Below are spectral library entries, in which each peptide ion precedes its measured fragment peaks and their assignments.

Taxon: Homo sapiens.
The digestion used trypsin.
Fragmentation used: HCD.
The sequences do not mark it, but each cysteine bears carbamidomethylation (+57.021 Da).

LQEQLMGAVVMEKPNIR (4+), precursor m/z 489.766
104.053	636	immonium M
120.081	369	?
129.103	411	?
136.076	124	?
155.118	142	?
169.134	231	?
171.149	169	?
175.119	211	y1
183.113	109	?
203.122	226	?
217.137	217	?
228.135	436	NI internal
230.078	110	?
240.098	106	QE-H2O internal
240.135	177	?
242.150	425	b2
247.144	226	?
258.109	185	QE internal
260.107	167	MGA internal
314.201	136	y5++
327.204	134	GAVV internal
353.182	143	b3-H2O
369.140	134	?
371.193	214	b3
377.146	212	?
386.168	142	QEQ internal
444.243	611	y7++
493.777	647	y8++
499.252	405	b4
499.299	999	y4
543.311	149	y9++
607.341	458	y11++
612.336	358	b5
627.395	475	y5
672.860	96	y12++
736.400	470	?
756.437	641	y6
867.441	156	?
887.477	675	y7
986.546	389	y8
Confidence: 0.99

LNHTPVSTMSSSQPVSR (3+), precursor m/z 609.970
115.087	20	?
153.067	19	?
169.134	53	PV-CO internal
175.119	58	y1
197.130	19	PV internal
216.099	31	SQ internal
219.081	23	MS internal
221.085	57	?
239.096	24	?
262.152	93	y2
299.063	58	?
354.141	21	?
355.071	573	?
361.223	22	y3
415.040	22	?
458.274	999	y4
466.243	100	b4
496.990	25	?
507.978	74	?
568.323	25	y5-H2O
569.307	53	y5-NH3
586.335	211	y5
656.339	19	y6-NH3
662.368	83	b6
673.366	300	y6
724.378	58	?
760.401	249	y7
811.410	103	?
813.422	21	?
814.433	25	?
815.422	22	?
829.423	18	y8-H2O
832.435	91	b8-H2O
847.431	473	y8
850.444	127	b8
963.476	21	b9-H2O
978.477	58	y9
981.493	26	b9
1006.478	19	?
1127.895	20	?
Confidence: 0.90

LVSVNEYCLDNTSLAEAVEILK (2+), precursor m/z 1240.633
129.102	273	y1-H2O
136.076	238	immonium Y
147.113	306	y1
159.113	244	VS-CO internal
185.165	579	a2
187.108	235	VS internal
213.160	776	b2
244.093	591	NE internal
260.197	633	y2
282.181	914	b3-H2O
300.192	668	b3
301.150	367	SVN internal
353.254	198	?
373.281	444	y3
381.250	349	b4-H2O
407.156	494	NEY internal
412.182	229	?
430.194	486	SVNE internal
496.277	209	b5-NH3
502.324	826	y4
525.267	278	?
575.244	314	?
601.393	532	y5
625.317	228	b6-NH3
642.348	293	b6
672.428	798	y6
801.472	506	y7
872.509	845	y8
933.467	223	?
985.595	296	y9
1072.623	693	y10
1173.670	529	y11
1287.717	803	y12
1402.744	955	y13
1441.733	205	?
1452.684	309	?
1515.825	649	y14
1675.859	999	y15
1838.927	508	y16
2082.003	201	y18
Confidence: 0.99

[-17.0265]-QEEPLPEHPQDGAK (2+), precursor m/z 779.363
110.070	27	immonium H
129.100	52	?
130.084	26	y1-NH3
147.111	63	y1
183.147	193	?
211.141	63	?
227.099	270	?
241.078	44	b2
275.173	183	y3
336.163	26	?
364.163	62	PEH internal
370.127	66	b3
390.201	41	y4
421.174	36	?
437.236	26	?
449.169	42	b4-H2O
467.179	441	b4
489.738	371	y9++
518.256	29	y5
552.270	80	a5
580.266	67	b5
594.807	213	y11++
615.312	479	y6
650.323	63	y12-H2O++
704.300	90	PEHPQD internal
734.364	43	y7-H2O
752.371	163	y7
770.359	48	prec-H2O++
832.365	43	?
881.412	46	y8
915.424	39	a8
943.422	107	b8
960.461	54	y9-H2O
961.452	31	y9-NH3
978.468	999	y9
1091.546	41	y10
1188.611	59	y11
1283.557	122	b11
1411.612	55	b13
1412.636	34	?
Confidence: 0.99